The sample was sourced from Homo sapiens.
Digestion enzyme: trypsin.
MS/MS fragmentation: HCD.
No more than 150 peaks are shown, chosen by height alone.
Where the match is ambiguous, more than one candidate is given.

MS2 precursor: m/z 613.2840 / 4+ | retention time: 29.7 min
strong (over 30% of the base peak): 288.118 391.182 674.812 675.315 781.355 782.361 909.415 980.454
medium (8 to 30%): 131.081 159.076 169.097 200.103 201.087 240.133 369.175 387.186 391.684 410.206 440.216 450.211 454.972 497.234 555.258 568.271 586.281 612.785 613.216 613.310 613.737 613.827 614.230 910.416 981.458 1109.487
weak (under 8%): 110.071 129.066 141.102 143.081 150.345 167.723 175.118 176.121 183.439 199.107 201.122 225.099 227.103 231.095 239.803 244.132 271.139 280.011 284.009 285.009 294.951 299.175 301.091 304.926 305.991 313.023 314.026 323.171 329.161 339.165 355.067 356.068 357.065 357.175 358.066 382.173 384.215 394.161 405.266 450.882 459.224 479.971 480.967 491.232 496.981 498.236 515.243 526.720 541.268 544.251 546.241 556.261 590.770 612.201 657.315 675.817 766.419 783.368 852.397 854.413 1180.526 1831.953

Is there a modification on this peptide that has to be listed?
Modifications to report: none.

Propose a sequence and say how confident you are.
SAEVQAAQSTEPAAEAGAPEGEGHR [0.99]

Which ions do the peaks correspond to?
y7 781.36
y7++ 391.18
y14++ 674.81
y14++ isotope 675.32
y9 909.42
y10 980.45
y7 isotope 782.36
b3 288.12
y5 555.26
b2 159.08
b6-H2O 568.27
internal PAA 240.13
y7++ isotope 391.68
a2 131.08
b6 586.28
internal PA 169.10
b4 387.19
y9 isotope 910.42
y14+++ 450.21
y10 isotope 981.46
b4-H2O 369.18
b5-H2O 497.23
y11 1109.49
internal QA 200.10
internal AE 201.09
y12 1180.53
y1 175.12
internal EP 227.10
b7 657.32
internal QAA 271.14
y7 2nd isotope 783.37
y14++ 2nd isotope 675.82
y12++ 590.77
y5 isotope 556.26
b5 515.24
y8 852.40
b5-H2O isotope 498.24
y7-H2O++ 382.17
internal PA-CO 141.10
internal EVQ-H2O 339.17
immonium H 110.07
y11-H2O++ 546.24
internal AA 143.08
internal TE 231.10
internal EVQ 357.18
internal EP-CO 199.11
y1 isotope 176.12
internal AG 129.07

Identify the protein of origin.
Zinc finger protein 696 (ZNF696, Q9H7X3), residues 37 to 61.

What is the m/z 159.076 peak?
You are looking at b2 at m/z 159.076, which corresponds to the first 2 residues (SA), charge 1+.